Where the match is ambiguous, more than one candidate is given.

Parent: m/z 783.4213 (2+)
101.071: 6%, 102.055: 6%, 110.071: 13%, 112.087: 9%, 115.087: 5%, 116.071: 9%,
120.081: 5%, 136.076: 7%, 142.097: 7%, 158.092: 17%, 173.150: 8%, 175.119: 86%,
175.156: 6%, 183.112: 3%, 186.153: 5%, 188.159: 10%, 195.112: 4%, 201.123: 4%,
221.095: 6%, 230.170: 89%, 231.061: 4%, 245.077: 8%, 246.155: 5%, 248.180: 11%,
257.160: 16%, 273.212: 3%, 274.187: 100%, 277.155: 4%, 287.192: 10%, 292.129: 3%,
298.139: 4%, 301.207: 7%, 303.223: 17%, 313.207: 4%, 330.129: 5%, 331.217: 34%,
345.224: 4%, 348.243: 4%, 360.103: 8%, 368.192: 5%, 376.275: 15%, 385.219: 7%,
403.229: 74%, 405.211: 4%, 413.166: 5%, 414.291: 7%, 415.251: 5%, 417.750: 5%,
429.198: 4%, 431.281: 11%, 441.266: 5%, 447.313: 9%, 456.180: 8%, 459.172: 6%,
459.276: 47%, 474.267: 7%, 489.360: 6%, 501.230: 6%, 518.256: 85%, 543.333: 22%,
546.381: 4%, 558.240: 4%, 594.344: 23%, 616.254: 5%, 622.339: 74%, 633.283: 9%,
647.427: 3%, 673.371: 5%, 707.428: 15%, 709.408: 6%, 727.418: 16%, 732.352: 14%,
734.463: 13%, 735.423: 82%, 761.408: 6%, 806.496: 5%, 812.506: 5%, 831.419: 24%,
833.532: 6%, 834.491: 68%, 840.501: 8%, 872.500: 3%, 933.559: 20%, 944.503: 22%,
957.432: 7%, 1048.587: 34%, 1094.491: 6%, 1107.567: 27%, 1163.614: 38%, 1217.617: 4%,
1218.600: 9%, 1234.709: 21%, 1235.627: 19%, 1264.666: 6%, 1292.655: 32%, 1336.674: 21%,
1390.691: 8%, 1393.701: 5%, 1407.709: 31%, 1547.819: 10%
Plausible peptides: {"(+229.16)-TQYIVVDDEVR": "99%"}
PTMs: a TMT 6/10/11-plex tag on the N-terminus; Calculated monoisotopic mass: 1564.8300 Da; Error: -1.2 ppm; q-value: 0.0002; Measured neutral mass: 1564.828 Da
Explained peaks: 274.19 is y2 | 230.17 is tag ion | 175.12 is y1 | 518.26 is y4 | 735.42 is b4 | 622.34 is b3 | 403.23 is y3 | 834.49 is b5 | 459.28 is b2 | 1163.61 is b8 | 331.22 is b1 | 1048.59 is b7 | 1292.66 is b9 | 1107.57 is y9 | 831.42 is y7 | 594.34 is a3 | 944.50 is y8 | 933.56 is b6 | 1235.63 is y10 | 303.22 is a1 | 158.09 is y1-NH3 | 257.16 is y2-NH3 | 707.43 is a4 | 732.35 is y6 | 431.28 is a2 | 633.28 is y5 | 112.09 is R-NH3 immonium | 1218.60 is y10-NH3 | 360.10 is internal-DDE | 245.08 is internal-DE | 136.08 is Y immonium | 385.22 is y3-H2O | 501.23 is y4-NH3 | 459.17 is internal-VDDE | 101.07 is Q immonium | 1264.67 is a9 | 102.06 is E immonium | 330.13 is internal-VDD | 441.27 is b2-H2O | 806.50 is a5 | 616.25 is y5-NH3 | 1217.62 is y10-H2O | 405.21 is internal-QYI | 231.06 is internal-DD | 429.20 is internal-VVDD | 277.16 is internal-YI | 292.13 is internal-QY

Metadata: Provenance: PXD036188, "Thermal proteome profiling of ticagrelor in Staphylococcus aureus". Material from Staphylococcus aureus was analysed. Experimental condition: tmt mix: ticagrelor doses and temperatures (2D thermal proteome profiling). The sample was digested using trypsin. The instrument used was Q Exactive.